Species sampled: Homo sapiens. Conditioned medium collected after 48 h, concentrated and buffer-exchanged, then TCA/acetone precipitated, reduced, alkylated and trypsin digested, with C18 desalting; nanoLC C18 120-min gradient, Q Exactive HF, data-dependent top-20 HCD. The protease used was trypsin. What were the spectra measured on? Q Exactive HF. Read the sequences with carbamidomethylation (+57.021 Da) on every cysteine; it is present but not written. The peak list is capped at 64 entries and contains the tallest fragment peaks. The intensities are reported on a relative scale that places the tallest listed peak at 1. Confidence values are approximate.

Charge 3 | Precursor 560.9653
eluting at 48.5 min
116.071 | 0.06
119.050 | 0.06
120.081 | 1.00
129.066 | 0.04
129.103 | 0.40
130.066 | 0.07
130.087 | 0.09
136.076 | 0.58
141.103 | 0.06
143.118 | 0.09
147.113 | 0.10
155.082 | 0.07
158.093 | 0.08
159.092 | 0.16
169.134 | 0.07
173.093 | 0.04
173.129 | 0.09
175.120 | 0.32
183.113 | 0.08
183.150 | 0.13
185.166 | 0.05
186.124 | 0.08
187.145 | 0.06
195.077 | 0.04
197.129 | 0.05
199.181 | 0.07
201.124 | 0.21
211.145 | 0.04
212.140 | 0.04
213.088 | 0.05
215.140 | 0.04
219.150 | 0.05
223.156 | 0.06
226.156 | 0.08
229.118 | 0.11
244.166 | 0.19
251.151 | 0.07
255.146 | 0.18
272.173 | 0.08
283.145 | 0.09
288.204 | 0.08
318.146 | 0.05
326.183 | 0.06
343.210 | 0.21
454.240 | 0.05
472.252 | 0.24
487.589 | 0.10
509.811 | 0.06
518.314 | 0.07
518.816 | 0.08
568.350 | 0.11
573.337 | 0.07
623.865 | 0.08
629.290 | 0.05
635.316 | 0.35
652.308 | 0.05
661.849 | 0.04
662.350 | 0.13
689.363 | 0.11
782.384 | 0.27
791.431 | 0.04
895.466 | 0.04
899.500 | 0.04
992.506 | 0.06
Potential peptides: {"GKVFQEPLFYEAPR": 0.99}
PTMs: none | Monoisotopic mass: 1679.8671 Da | Precursor mass error: +4.1 ppm | Explained intensity: 50% | Bond coverage: 9 of 13 | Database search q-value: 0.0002 | Taxon: Homo sapiens | Measured neutral mass: 1679.874 Da | Order taken from the database: G1-K2, V3-E6
Labelled peaks:
116.071 | 0.06 = ?
119.050 | 0.06 = ?
120.081 | 1.00 = Imm-F
129.066 | 0.04 = ?
129.103 | 0.40 = ?
130.066 | 0.07 = ?
130.087 | 0.09 = ?
136.076 | 0.58 = Imm-Y
141.103 | 0.06 = ?
143.118 | 0.09 = ?
147.113 | 0.10 = ?
155.082 | 0.07 = ?
158.093 | 0.08 = y1-NH3
159.092 | 0.16 = ?
169.134 | 0.07 = ?
173.093 | 0.04 = ?
173.129 | 0.09 = ?
175.120 | 0.32 = y1
183.113 | 0.08 = ?
183.150 | 0.13 = int PL-CO
185.166 | 0.05 = ?
186.124 | 0.08 = b2
187.145 | 0.06 = ?
195.077 | 0.04 = ?
197.129 | 0.05 = ?
199.181 | 0.07 = ?
201.124 | 0.21 = ?
211.145 | 0.04 = int PL
212.140 | 0.04 = ?
213.088 | 0.05 = ?
215.140 | 0.04 = ?
219.150 | 0.05 = ?
223.156 | 0.06 = ?
226.156 | 0.08 = ?
229.118 | 0.11 = ?
244.166 | 0.19 = ?
251.151 | 0.07 = ?
255.146 | 0.18 = y2-NH3
272.173 | 0.08 = y2
283.145 | 0.09 = ?
288.204 | 0.08 = ?
318.146 | 0.05 = ?
326.183 | 0.06 = y3-NH3
343.210 | 0.21 = y3
454.240 | 0.05 = y4-H2O
472.252 | 0.24 = y4
487.589 | 0.10 = ?
509.811 | 0.06 = ?
518.314 | 0.07 = ?
518.816 | 0.08 = ?
568.350 | 0.11 = ?
573.337 | 0.07 = ?
623.865 | 0.08 = ?
629.290 | 0.05 = ?
635.316 | 0.35 = y5
652.308 | 0.05 = ?
661.849 | 0.04 = ?
662.350 | 0.13 = ?
689.363 | 0.11 = b6
782.384 | 0.27 = y6
791.431 | 0.04 = ?
895.466 | 0.04 = y7
899.500 | 0.04 = b8
992.506 | 0.06 = ?